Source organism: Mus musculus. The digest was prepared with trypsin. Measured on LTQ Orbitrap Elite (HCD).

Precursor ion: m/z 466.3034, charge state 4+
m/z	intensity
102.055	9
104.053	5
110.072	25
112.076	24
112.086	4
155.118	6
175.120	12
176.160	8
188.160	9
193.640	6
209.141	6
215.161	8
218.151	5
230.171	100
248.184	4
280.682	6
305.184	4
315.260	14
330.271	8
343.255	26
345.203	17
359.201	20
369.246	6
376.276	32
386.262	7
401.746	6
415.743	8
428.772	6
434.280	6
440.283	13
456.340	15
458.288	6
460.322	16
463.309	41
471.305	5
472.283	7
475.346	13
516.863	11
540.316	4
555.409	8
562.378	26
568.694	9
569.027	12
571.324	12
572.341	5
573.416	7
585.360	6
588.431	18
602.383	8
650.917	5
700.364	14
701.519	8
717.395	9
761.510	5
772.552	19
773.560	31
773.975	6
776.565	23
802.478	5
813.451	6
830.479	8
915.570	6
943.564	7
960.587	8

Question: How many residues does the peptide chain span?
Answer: 10 residues long.

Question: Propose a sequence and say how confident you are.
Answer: (+229.16)-RAMELLK(+229.16)VSK(+229.16), near certain

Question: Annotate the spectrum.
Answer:
376.276	y1+
463.309	y2+
562.378	y3+
460.322	y4++
516.863	y5++
193.640	b1++
717.395	b4+
359.201	b4++
830.479	b5+
415.743	b5++
943.564	b6+
472.283	b6++
650.917	b7++
434.280	b7+++
440.283	b2-NH3+
571.324	b3-NH3+
700.364	b4-NH3+
813.451	b5-NH3+
915.570	a6+
102.055	imm. E
104.053	imm. M
112.086	imm. R-NH3
230.171	intact tag

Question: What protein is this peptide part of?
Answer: Large ribosomal subunit protein eL36 (Rpl36, P47964), residues 56 to 65.